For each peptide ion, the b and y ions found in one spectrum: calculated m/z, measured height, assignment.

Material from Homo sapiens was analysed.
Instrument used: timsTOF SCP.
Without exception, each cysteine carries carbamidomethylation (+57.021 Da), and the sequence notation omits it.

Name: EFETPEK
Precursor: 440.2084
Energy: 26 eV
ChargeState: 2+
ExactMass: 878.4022
m/z | RA | Ion
:-: | :-: | :-:
276.155 | 31 | y2
277.118 | 57 | b2
373.208 | 100 | y3
474.256 | 49 | y4
603.298 | 58 | y5
750.367 | 33 | y6

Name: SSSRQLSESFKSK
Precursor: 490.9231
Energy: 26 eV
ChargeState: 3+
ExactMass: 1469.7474
m/z | RA | Ion
:-: | :-: | :-:
273.635 | 78 | b5++
418.204 | 71 | b4
509.308 | 62 | y4
546.263 | 50 | b5
596.340 | 45 | y5
648.849 | 19 | y11++
659.347 | 100 | b6
692.365 | 54 | y12++
725.383 | 44 | y6
746.379 | 27 | b7
812.415 | 65 | y7
875.422 | 50 | b8
962.454 | 49 | b9

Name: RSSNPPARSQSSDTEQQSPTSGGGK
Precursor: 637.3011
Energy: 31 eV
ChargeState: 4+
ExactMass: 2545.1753
m/z | RA | Ion
:-: | :-: | :-:
302.158 | 71 | y7++
318.177 | 51 | y4
331.172 | 71 | b3
345.674 | 59 | y8++
405.209 | 58 | y5
445.215 | 50 | b4
506.257 | 32 | y6
542.268 | 25 | b5
584.794 | 48 | b11++
603.310 | 100 | y7
628.311 | 53 | b12++
646.292 | 47 | y13++
685.824 | 58 | b13++
690.342 | 62 | y8
736.348 | 66 | b14++
800.869 | 57 | b15++
818.400 | 30 | y9
864.898 | 60 | b16++
946.459 | 20 | y10
1075.501 | 48 | y11

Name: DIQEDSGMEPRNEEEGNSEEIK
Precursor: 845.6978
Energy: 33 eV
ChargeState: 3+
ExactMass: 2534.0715
m/z | RA | Ion
:-: | :-: | :-:
357.177 | 60 | b3
486.219 | 52 | b4
601.246 | 78 | b5
688.278 | 62 | b6
776.378 | 49 | y7
830.376 | 79 | y14++
876.340 | 51 | b8
880.357 | 95 | b15++
895.897 | 70 | y15++
924.407 | 70 | y16++
967.923 | 44 | y17++
1025.437 | 73 | y18++
1089.958 | 100 | y19++
1102.436 | 77 | b10

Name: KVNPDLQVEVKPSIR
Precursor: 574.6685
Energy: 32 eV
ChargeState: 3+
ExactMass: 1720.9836
m/z | RA | Ion
:-: | :-: | :-:
342.214 | 24 | b3
350.229 | 55 | y6++
398.222 | 45 | b7++
447.756 | 48 | b8++
464.285 | 33 | y8++
472.288 | 100 | y4
512.277 | 49 | b9++
554.293 | 36 | b5
584.856 | 54 | y10++
600.383 | 43 | y5
642.370 | 42 | y11++
667.377 | 41 | b6
690.896 | 70 | y12++
699.451 | 59 | y6
717.901 | 32 | b13++
747.917 | 38 | y13++
795.436 | 36 | b7
797.452 | 44 | y14++
828.494 | 35 | y7
894.504 | 22 | b8
927.562 | 35 | y8
1023.547 | 26 | b9
1055.621 | 31 | y9
1168.705 | 23 | y10
1380.785 | 25 | y12

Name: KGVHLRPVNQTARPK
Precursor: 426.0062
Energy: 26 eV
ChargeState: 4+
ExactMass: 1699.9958
m/z | RA | Ion
:-: | :-: | :-:
400.267 | 40 | y3
422.251 | 55 | b4
444.282 | 77 | b8++
457.264 | 75 | y8++
471.304 | 58 | y4
565.333 | 32 | b10++
572.352 | 52 | y5
583.841 | 100 | y10++
640.383 | 57 | y11++
651.375 | 79 | b12++
700.410 | 53 | y6
708.913 | 83 | y12++
788.489 | 58 | b7
814.453 | 36 | y7
1001.600 | 47 | b9

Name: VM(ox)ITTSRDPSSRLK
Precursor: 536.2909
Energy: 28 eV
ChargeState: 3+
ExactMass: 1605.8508
m/z | RA | Ion
:-: | :-: | :-:
260.197 | 33 | y2
360.195 | 35 | b3
479.775 | 40 | y8++
573.815 | 100 | y10++
624.339 | 29 | y11++
680.881 | 59 | y12++
687.415 | 8 | y6
754.398 | 43 | y13++
920.451 | 22 | b8

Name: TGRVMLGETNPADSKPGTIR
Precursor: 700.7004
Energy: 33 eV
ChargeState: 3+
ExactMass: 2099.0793
m/z | RA | Ion
:-: | :-: | :-:
315.178 | 77 | b3
379.730 | 60 | y7++
437.243 | 60 | y8++
521.288 | 83 | y10++
530.266 | 66 | b10++
543.325 | 74 | y5
545.286 | 56 | b5
578.309 | 58 | y11++
578.793 | 100 | b11++
658.370 | 36 | b6
671.420 | 44 | y6
715.392 | 24 | b7
721.865 | 87 | y14++
758.452 | 46 | y7
827.914 | 60 | b16++
844.435 | 58 | b8
873.479 | 61 | y8
944.516 | 48 | y9
945.482 | 42 | b9
971.512 | 33 | y18++
1041.569 | 58 | y10
1059.525 | 19 | b10

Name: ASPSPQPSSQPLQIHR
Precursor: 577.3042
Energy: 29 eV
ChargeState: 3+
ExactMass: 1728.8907
m/z | RA | Ion
:-: | :-: | :-:
312.178 | 32 | y2
343.161 | 32 | b4
382.232 | 58 | y6++
425.262 | 29 | y3
440.214 | 41 | b5
533.294 | 22 | y9++
553.320 | 100 | y4
568.273 | 8 | b6
581.820 | 42 | y10++
645.849 | 19 | y11++
666.405 | 48 | y5
694.376 | 48 | y12++
737.892 | 26 | y13++
763.457 | 59 | y6
786.418 | 41 | y14++
839.389 | 4 | b9
891.516 | 35 | y7
978.548 | 15 | y8
1065.580 | 16 | y9
1162.633 | 20 | y10

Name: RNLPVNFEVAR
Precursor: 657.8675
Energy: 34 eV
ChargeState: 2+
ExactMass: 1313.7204
m/z | RA | Ion
:-: | :-: | :-:
345.224 | 100 | y3
384.235 | 55 | b3
694.399 | 61 | b6
735.378 | 65 | y6
841.468 | 36 | b7
931.500 | 41 | y8
970.510 | 53 | b8
1044.584 | 48 | y9
1140.616 | 26 | b10
1158.627 | 38 | y10

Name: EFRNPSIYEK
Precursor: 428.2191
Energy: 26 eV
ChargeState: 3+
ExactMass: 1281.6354
m/z | RA | Ion
:-: | :-: | :-:
276.155 | 52 | y2
366.177 | 55 | b6++
433.219 | 46 | b3
439.219 | 54 | y3
503.769 | 37 | y8++
547.262 | 81 | b4
552.303 | 100 | y4
577.304 | 79 | y9++
639.335 | 48 | y5
731.347 | 50 | b6
736.388 | 23 | y6

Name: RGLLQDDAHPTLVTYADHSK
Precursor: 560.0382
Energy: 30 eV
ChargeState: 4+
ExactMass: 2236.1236
m/z | RA | Ion
:-: | :-: | :-:
234.145 | 61 | y2
284.682 | 100 | b5++
327.214 | 51 | b3
371.204 | 42 | y3
411.193 | 20 | y7++
440.298 | 64 | b4
486.231 | 37 | y4
503.757 | 46 | b9++
552.283 | 73 | b10++
557.268 | 64 | y5
568.357 | 43 | b5
602.807 | 49 | b11++
659.349 | 56 | b12++
683.383 | 35 | b6
708.883 | 61 | b13++
720.331 | 36 | y6
720.367 | 36 | y13++
759.407 | 47 | b14++
798.410 | 48 | b7
821.379 | 50 | y7
835.394 | 30 | y15++
869.448 | 29 | b8
920.447 | 49 | y8
1006.506 | 33 | b9

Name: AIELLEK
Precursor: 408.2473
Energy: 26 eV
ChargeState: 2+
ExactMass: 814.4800
m/z | RA | Ion
:-: | :-: | :-:
276.155 | 21 | y2
389.239 | 21 | y3
502.324 | 35 | y4
631.366 | 100 | y5
744.450 | 17 | y6